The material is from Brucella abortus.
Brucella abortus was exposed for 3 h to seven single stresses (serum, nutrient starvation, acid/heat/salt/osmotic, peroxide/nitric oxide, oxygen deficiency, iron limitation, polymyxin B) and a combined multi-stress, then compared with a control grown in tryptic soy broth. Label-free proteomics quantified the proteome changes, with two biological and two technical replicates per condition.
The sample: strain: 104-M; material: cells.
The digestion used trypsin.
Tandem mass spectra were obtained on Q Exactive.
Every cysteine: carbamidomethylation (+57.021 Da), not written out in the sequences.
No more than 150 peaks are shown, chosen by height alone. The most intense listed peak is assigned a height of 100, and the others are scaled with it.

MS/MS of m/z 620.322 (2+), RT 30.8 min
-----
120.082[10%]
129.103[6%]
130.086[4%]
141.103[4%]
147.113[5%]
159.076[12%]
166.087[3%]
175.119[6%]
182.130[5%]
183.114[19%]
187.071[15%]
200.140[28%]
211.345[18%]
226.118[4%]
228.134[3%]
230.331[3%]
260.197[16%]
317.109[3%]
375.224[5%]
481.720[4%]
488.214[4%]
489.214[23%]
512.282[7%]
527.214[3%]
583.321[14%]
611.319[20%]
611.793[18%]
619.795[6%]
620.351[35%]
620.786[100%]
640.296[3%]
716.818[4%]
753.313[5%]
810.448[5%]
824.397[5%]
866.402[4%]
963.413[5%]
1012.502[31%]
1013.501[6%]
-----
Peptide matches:
  QVSDNIAHDLK | firm
PTMs: none | Elemental formula: C52H86N16O19 | Calculated mass: 1238.6255 Da | Matched intensity: 36% | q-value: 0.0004 | Protein's organism: Brucella abortus | Observed mass: 1238.629 Da | Stretches of unproven order: Q1-V2, S3-D4, N5-I6
Peaks accounted for: 147.11 [y1 +K], 260.20 [y2 +L], 375.22 [y3 +D], 512.28 [y4 +H], 583.32 [y5 +A], 810.45 [y7 +NI], 1012.50 [y9 +SD], 228.13 [b2 +QV], 129.10 [y1-H2O], 130.09 [y1-NH3], 527.21 [b5-NH3], 640.30 [b6-NH3], 963.41 [b9-NH3], 481.72 [b9-H2O++], 200.14 [a2], 611.32 [precursor-H2O++], 317.11 [int(SDN)], 1013.50 [y9 isotope]